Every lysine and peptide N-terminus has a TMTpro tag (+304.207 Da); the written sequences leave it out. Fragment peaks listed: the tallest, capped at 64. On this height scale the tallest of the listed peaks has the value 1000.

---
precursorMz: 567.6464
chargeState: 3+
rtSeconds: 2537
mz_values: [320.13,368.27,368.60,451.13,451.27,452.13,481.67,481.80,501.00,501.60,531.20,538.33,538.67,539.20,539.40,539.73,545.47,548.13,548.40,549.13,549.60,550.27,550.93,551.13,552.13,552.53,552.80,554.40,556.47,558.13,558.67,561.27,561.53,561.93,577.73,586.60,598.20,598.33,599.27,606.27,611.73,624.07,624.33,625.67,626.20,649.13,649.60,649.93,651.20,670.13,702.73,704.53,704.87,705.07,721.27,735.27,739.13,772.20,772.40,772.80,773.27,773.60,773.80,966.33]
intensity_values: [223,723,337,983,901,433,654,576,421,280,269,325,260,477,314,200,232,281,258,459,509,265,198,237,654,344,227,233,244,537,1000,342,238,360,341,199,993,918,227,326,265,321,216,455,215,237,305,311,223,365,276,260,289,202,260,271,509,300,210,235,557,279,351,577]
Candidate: FGN(+0.98)DVQHFK - 0.95
Mass error: -0.3 ppm
Explained intensity: 24%
Protein match: Growth factor receptor-bound protein 2 (GRB2, P62993)
Order not fixed by the main ion series: F1-N3, V5-Q6
Interpreted peaks: 598.20 y2; 451.13 y1; 552.13 b7^2; 481.67 y5^2; 966.33 b6; 739.13 b4; 539.20 y6^2; 624.07 b3; 735.27 y3; 561.53 parent-H2O^3; 626.20 b8^2

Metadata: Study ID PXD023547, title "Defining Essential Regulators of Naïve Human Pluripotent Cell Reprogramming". Species sampled: Homo sapiens. Sample conditions: material: pluripotent stem cell chromatin; extract: anti-PCGF3+5 chromatin immunoprecipitation (RIME). Protease for the digest: trypsin. Instrument used: Orbitrap Fusion Lumos. Fragmentation used: CID. Fragments were measured at unit resolution, so match them within 0.5 m/z.